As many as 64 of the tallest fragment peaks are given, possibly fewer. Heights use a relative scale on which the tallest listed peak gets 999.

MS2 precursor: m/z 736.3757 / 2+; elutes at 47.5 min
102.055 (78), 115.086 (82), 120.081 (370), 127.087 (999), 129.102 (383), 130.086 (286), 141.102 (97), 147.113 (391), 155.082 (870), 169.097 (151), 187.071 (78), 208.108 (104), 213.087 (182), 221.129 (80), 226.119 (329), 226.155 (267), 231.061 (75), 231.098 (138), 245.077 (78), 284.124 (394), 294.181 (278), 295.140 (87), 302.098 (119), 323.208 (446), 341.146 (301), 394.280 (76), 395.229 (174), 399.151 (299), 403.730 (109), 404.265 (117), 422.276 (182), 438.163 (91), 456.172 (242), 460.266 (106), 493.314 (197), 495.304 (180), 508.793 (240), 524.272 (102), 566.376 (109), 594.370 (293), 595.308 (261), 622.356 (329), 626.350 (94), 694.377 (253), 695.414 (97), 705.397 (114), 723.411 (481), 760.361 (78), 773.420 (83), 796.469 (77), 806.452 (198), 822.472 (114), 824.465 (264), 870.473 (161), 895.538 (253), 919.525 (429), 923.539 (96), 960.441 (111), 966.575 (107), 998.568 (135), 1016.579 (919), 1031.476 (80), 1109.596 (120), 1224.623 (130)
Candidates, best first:
  GPADDPPKVAETFK - 99%
PTMs: none; Precursor error: +0.9 ppm; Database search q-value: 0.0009; Measured neutral mass: 1470.737 Da; Specificity: one end was not made by the enzyme; Order taken from the database: G1-P2
Fragment matches: 102.055 (E immonium) | 120.081 (F immonium) | 127.087 (a2) | 129.102 (y1-18) | 130.086 (y1-17) | 141.102 (int(PA-28)) | 147.113 (y1) | 155.082 (b2) | 169.097 (int(PA)) | 187.071 (int(AD)) | 208.108 (b3-18) | 213.087 (int(DP)) | 226.119 (b3) | 226.155 (int(PK)) | 231.061 (int(DD)) | 231.098 (int(ET)) | 284.124 (int(PAD)) | 294.181 (y2) | 302.098 (int(ADD)) | 323.208 (int(PPK)) | 341.146 (b4) | 395.229 (y3) | 399.151 (int(PADD)) | 422.276 (int(PPKV)) | 438.163 (b5-18) | 456.172 (b5) | 460.266 (y8^2+) | 493.314 (int(PPKVA)) | 508.793 (y9^2+) | 524.272 (y4) | 595.308 (y5) | 622.356 (int(PPKVAE)) | 626.350 (int(PKVAET)) | 694.377 (y6) | 760.361 (b8-18) | 822.472 (y7) | 919.525 (y8) | 998.568 (y9-18) | 1016.579 (y9)

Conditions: This one is from Haloferax volcanii. Conditions of this sample: material: cytoplasmic extract, nickel affinity eluate; extract: His6-tag co-affinity isolation, tryptic digest. Protease: trypsin. MS instrument: LTQ Orbitrap Velos | fragmentation: HCD.